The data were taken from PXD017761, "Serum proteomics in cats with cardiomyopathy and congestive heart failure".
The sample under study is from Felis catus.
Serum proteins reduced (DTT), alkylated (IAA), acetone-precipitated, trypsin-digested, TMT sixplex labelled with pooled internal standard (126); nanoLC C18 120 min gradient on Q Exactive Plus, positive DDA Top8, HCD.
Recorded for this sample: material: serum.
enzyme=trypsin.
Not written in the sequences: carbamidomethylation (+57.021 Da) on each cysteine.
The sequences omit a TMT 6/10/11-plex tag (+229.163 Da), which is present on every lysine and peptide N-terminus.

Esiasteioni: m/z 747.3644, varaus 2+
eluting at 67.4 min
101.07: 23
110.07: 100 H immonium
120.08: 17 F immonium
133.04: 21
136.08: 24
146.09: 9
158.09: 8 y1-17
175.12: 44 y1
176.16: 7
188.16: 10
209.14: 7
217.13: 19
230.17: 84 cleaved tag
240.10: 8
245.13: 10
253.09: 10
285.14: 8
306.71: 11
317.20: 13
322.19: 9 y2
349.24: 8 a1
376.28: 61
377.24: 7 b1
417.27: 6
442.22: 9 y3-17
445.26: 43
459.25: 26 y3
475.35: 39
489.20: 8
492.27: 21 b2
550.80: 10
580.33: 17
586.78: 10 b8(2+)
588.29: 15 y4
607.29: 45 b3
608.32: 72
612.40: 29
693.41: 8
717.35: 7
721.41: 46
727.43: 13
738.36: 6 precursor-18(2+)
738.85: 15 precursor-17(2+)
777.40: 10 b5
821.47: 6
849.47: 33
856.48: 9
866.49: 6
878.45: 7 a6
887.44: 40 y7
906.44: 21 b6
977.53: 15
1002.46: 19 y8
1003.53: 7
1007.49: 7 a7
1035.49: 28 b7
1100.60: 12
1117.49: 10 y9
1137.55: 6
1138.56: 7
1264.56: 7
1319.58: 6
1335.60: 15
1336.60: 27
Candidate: FN(deam)DLGEEHFR (prob. 99%)
Modified residues: deamidation on N2
Calculated monoisotopic mass: 1492.7149 Da
Bond coverage: 8 of 9
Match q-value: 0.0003
Organism: Felis catus
Order not shown by the fragments: L4-G5